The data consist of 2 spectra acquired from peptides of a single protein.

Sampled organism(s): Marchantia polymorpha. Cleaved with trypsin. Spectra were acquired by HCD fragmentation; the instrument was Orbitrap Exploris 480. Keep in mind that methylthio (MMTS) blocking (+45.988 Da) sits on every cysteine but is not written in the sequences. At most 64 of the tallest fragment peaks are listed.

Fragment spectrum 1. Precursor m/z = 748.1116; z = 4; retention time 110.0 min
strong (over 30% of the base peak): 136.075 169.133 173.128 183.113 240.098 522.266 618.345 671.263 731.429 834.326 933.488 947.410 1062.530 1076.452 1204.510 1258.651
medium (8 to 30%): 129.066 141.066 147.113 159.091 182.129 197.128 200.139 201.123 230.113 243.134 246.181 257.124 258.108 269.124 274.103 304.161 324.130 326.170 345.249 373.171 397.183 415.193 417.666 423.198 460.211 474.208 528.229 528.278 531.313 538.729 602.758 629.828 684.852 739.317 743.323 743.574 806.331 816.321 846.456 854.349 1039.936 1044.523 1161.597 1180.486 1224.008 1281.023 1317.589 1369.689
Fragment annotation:
y1: 147.113
y2: 246.181
y3: 345.249
y3^2: 173.128
y5: 531.313
y6: 618.345
y7: 731.429
y8: 846.456
y9: 933.488
y10: 1062.530
y11: 1161.597
y12: 1258.651
y12^2: 629.828
b3: 324.130
b4: 423.198
b5: 522.266
b6: 671.263
b7: 834.326
b7^2: 417.666
b8: 947.410
b8^2: 474.208
b9: 1076.452
b9^2: 538.729
b10: 1204.510
b10^2: 602.758
b11: 1317.589
y10-H2O: 1044.523
y13-NH3: 1369.689
y13-H2O^2: 684.852
b7-H2O: 816.321
a7: 806.331
int. PV-CO: 169.133
int. IS-H2O: 183.113
int. PV: 197.128
int. IS: 201.123
int. TQ: 230.113
int. EQ-H2O: 240.098
int. LE: 243.134
int. QQ: 257.124
int. EQ: 258.108
int. SGE: 274.103
int. PVE: 326.170
int. DISG: 373.171
int. GTQQ: 415.193
int. PVESD: 528.229
imm(Y): 136.075
Possible sequences:
1) EGHVVCYLEQLGTQQPVESDISGEVVK 98%

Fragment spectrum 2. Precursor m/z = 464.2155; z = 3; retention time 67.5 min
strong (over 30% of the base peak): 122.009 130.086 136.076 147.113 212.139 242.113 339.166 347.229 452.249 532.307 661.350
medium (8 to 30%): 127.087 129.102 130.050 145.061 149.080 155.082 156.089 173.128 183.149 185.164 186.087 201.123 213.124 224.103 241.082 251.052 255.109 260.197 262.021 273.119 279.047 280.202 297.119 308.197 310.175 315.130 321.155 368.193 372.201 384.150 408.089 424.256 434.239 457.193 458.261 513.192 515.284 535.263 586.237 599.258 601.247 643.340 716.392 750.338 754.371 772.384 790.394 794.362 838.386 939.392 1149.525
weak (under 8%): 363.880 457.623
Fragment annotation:
y1: 147.113
y2: 260.197
y3: 347.229
y5: 532.307
y6: 661.350
y7: 790.394
y8: 939.392
y10: 1149.525
b2: 145.061
b3: 242.113
b4: 339.166
b5: 452.249
b6: 601.247
y1-H2O: 129.102
y1-NH3: 130.086
y4-NH3: 458.261
y5-NH3: 515.284
y6-H2O: 643.340
y7-H2O: 772.384
b3-H2O: 224.103
b4-H2O: 321.155
b5-H2O: 434.239
a5: 424.256
int. GP-CO: 127.087
int. GP: 155.082
int. SI-CO: 173.128
int. GQ: 186.087
int. SI: 201.123
int. CE-CO: 251.052
int. GQS-H2O: 255.109
int. GQS: 273.119
int. CE: 279.047
int. EGQ-H2O: 297.119
int. PPL: 308.197
int. EGQ: 315.130
int. CEE: 408.089
int. PPLC: 457.193
int. PPLCE: 586.237
Possible sequences:
1) SGPPLCEEGQSIK 99%

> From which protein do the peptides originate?
Lipoyl-binding domain-containing protein (AXG93_1335s1120, A0A176W7L6).

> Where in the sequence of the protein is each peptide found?
SGPPLCEEGQSIK (233-245), EGHVVCYLEQLGTQQPVESDISGEVVK (246-272).

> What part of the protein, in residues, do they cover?
13% of the protein: 40 of 301 residues.